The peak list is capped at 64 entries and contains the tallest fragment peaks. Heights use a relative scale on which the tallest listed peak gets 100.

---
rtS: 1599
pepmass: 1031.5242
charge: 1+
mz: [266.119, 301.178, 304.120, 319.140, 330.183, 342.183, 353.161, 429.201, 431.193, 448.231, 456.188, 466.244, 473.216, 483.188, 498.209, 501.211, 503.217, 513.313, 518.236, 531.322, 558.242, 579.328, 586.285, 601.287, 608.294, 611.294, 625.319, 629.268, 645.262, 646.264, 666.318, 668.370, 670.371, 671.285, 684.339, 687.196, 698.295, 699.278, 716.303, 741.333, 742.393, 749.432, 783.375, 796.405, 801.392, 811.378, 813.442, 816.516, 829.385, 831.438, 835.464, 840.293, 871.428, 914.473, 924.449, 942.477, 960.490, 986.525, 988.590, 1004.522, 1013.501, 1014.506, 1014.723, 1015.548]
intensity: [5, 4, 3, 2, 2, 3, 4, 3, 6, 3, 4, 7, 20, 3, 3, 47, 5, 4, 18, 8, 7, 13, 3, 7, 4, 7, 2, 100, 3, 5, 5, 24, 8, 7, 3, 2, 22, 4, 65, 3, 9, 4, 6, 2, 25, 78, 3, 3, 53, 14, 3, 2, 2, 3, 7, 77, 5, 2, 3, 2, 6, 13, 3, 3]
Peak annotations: 531.322 (y5), 668.370 (y6), 831.438 (y7), 960.490 (y8), 501.211 (b4), 629.268 (b5), 716.303 (b6), 829.385 (b7), 942.477 (b8), 513.313 (y5-H2O), 813.442 (y7-H2O), 698.295 (b6-H2O), 699.278 (b6-NH3), 811.378 (b7-H2O), 924.449 (b8-H2O), 473.216 (a4), 801.392 (a7), 914.473 (a8), 1013.501 (p-H2O), 1014.506 (p-NH3), 353.161 (internal-HQS), 466.244 (internal-HQSI)
Best hit: AEYHQSILA
Reliability: firm
Competing matches: none
Modifications: none; Precursor mass error: +8.3 ppm; Intensity explained: 76%; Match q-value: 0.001; Protein match: Programmed cell death 6-interacting protein (PDCD6IP, Q8WUM4); Species: Homo sapiens; Precursor neutral mass: 1030.517 Da

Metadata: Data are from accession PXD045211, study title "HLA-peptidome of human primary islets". Sample organism: Homo sapiens. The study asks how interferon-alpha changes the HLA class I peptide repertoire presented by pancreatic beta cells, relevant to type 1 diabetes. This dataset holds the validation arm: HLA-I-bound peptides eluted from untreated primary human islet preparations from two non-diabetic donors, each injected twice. Conditions of this sample: material: pancreatic islets; clinical group: non-diabetic donor; treatment: none (untreated); extract: HLA class I-bound peptides (W6/32 immunoprecipitation). The peptides under study were measured in the absence of a protease digestion step. The spectra were recorded on timsTOF SCP.